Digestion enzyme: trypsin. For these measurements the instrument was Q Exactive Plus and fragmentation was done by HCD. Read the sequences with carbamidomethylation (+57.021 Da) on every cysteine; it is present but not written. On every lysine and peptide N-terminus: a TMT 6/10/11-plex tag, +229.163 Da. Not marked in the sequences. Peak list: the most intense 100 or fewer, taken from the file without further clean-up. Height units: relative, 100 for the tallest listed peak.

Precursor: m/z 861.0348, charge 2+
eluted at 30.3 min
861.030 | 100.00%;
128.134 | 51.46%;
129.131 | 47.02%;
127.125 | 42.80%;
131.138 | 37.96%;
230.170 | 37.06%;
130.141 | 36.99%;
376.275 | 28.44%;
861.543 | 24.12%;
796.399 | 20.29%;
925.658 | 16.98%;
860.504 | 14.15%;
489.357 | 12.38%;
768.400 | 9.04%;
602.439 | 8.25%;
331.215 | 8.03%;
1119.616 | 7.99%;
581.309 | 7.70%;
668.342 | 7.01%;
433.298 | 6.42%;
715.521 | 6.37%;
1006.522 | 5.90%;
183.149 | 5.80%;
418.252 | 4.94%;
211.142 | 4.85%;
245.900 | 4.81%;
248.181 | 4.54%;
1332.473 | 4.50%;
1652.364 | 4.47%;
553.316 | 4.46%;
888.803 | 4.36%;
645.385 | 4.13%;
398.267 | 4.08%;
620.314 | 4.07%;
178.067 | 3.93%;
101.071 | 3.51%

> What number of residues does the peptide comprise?
The peptide is 11 residues long.

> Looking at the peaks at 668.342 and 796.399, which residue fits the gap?
The step is 128.057; glutamine (Q) has residue mass 128.059 and matches it.

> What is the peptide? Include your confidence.
TSYSQPILLLK [99%]

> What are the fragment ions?
immonium Q = 101.071, reporter = 127.125, reporter = 128.134, reporter = 129.131, reporter = 130.141, reporter = 131.138, PI-CO internal = 183.149, PI internal = 211.142, cleaved tag = 230.170, b1 = 331.215, y1 = 376.275, y2 = 489.357, a3 = 553.316, b3 = 581.309, y3 = 602.439, b4 = 668.342, y4 = 715.521, a5 = 768.400, b5 = 796.399, precursor²⁺ = 861.030, y6 = 925.658, b8 = 1119.616